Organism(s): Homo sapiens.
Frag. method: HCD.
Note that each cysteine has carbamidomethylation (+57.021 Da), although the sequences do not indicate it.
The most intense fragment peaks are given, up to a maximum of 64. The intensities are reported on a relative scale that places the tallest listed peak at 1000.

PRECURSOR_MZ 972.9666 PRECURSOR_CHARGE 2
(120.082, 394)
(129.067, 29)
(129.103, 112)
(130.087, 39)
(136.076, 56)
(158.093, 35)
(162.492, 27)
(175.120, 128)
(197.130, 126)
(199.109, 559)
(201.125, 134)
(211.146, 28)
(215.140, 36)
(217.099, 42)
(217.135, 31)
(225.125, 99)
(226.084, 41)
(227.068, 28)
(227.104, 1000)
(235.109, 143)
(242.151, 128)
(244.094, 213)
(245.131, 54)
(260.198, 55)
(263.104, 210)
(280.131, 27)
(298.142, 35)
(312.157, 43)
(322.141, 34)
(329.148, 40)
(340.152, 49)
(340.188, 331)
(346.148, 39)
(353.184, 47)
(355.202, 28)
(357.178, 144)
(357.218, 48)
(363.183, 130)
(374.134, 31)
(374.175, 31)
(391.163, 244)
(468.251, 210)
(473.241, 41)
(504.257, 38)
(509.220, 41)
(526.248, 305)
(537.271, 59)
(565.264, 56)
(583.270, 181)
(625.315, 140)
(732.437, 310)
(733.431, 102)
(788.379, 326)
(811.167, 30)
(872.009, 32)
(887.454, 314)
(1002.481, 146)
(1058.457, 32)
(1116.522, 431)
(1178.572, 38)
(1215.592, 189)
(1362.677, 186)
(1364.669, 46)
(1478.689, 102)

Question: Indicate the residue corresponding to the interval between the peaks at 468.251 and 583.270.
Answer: The spacing comes out at 115.019. That corresponds to aspartate (D), residue mass 115.027.

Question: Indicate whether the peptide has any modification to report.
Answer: None.

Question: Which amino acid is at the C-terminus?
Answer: R = arginine.

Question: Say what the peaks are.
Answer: 175.120 y1; 363.183 y3; 526.248 y4; 625.315 y5; 788.379 y6; 887.454 y7; 1002.481 y8; 1116.522 y9; 1215.592 y10; 1362.677 y11; 227.104 b2; 340.188 b3; 468.251 b4; 583.270 b5; 158.093 y1-NH3; 509.220 y4-NH3; 565.264 b5-H2O; 199.109 a2; 235.109 internal-DF-CO; 242.151 internal-LQ; 244.094 internal-QD; 263.104 internal-DF; 329.148 internal-VND; 357.178 internal-LQD; 391.163 internal-QDF; 120.082 immonium F; 136.076 immonium Y

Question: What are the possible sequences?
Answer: PELQDFVNDVYVYGMR 0.99